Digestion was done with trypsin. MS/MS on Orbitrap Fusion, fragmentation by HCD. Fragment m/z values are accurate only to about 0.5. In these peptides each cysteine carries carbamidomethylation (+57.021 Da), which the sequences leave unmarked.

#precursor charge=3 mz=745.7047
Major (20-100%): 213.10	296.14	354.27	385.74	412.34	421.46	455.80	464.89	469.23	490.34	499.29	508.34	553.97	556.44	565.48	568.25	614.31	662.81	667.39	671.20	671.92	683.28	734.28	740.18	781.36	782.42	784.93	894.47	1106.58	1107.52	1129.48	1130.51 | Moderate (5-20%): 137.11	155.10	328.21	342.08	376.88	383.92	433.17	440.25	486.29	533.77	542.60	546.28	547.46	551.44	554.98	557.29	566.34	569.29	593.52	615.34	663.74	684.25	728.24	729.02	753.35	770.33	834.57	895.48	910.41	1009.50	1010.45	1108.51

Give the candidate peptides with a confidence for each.
SAHHIHSASSNPDINVVDAQK(+8) - secure, 99%

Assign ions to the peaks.
137.11 y1-H2O | 155.10 y1 | 296.14 b3 | 342.08 b6 2+ | 354.27 y3 | 385.74 b7 2+ | 421.46 b8 2+ | 433.17 b4 | 464.89 b9 2+ | 469.23 y4 | 499.29 b10-H2O 2+ | 508.34 b10 2+ | 546.28 b5 | 553.97 y10 2+ | 565.48 b11 2+ | 568.25 y5 | 569.29 y5 M+1 | 667.39 y6 | 671.20 b13 2+ | 683.28 b6 | 684.25 b6 M+1 | 770.33 b7 | 781.36 y7 | 782.42 y7 M+1 | 784.93 b15 2+ | 834.57 b16 2+ | 894.47 y8 | 895.48 y8 M+1 | 910.41 b9-H2O | 1009.50 y9 | 1010.45 y9 M+1 | 1106.58 y10 | 1107.52 y10 M+1 | 1129.48 b11 | 1130.51 b11 M+1

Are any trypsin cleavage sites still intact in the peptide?
No.